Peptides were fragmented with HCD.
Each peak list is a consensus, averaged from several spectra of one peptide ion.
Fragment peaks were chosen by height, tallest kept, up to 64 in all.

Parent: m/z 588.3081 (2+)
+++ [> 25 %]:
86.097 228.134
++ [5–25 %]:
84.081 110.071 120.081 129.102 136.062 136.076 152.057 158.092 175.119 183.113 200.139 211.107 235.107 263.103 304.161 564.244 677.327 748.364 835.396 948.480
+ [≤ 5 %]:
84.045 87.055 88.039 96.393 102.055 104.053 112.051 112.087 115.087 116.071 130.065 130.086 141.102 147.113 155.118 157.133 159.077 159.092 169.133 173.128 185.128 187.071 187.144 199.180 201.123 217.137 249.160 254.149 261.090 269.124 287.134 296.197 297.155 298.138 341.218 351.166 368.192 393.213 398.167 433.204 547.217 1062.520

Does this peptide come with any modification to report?
Nope.

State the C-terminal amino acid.
Arginine, symbol R.

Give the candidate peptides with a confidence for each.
{"INLSALMEER": 0.99}

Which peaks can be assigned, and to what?
- 175.12: y1
- 304.16: y2
- 433.20: y3
- 564.24: y4
- 677.33: y5
- 748.36: y6
- 835.40: y7
- 948.48: y8
- 1062.52: y9
- 228.13: b2
- 341.22: b3
- 158.09: y1-NH3
- 287.13: y2-NH3
- 547.22: y4-NH3
- 211.11: b2-NH3
- 200.14: a2
- 157.13: internal AL-CO
- 159.08: internal SA
- 173.13: internal LS-CO
- 183.11: internal LS-H2O
- 185.13: internal AL
- 201.12: internal LS
- 261.09: internal ME
- 84.05: E-H2O immonium
- 86.10: L/I immonium
- 87.06: N immonium
- 102.06: E immonium
- 104.05: M immonium
- 112.09: R-NH3 immonium

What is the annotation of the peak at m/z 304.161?
Peak at m/z 304.161, assigned y2: the last 2 residues (ER), charge 1+.

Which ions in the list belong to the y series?
y1, y2, y3, y4, y5, y6, y7, y8 and y9.